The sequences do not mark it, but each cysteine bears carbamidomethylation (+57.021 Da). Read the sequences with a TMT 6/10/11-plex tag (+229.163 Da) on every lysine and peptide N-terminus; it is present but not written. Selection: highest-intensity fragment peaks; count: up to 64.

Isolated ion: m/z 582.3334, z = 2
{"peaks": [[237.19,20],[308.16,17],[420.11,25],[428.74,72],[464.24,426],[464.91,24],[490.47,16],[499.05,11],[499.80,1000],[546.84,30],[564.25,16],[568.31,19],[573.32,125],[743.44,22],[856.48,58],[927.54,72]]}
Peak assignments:
y2 +AF	237.19
y3 +A	308.16
b6	743.44
b7 +L	856.48
b8 +A	927.54
precursor-H2O²⁺	573.32
Rank 1: VASGQALAAF (fairly high, 90%)
Mods: only the fixed ones | Molecular formula: C50[13C]4H87N12[15N]O15 | Share of listed intensity explained: 16% | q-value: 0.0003 | Protein: Very long-chain specific acyl-CoA dehydrogenase, mitochondrial (Acadvl, P45953) | Residues: 205-214 | Order taken from the database: V1-A6, A9-F10

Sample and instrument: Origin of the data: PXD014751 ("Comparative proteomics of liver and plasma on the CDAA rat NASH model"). Source organism: Rattus norvegicus. Experimental condition: strain: Han Wistar (RjHan:WI); time: 12 weeks on diet; diet: CDAA and CSAA animals mixed in one TMT plex. The peptides result from digestion with trypsin. Instrument = Orbitrap Fusion Lumos; fragmentation = CID. Fragment tolerance: 0.5 m/z.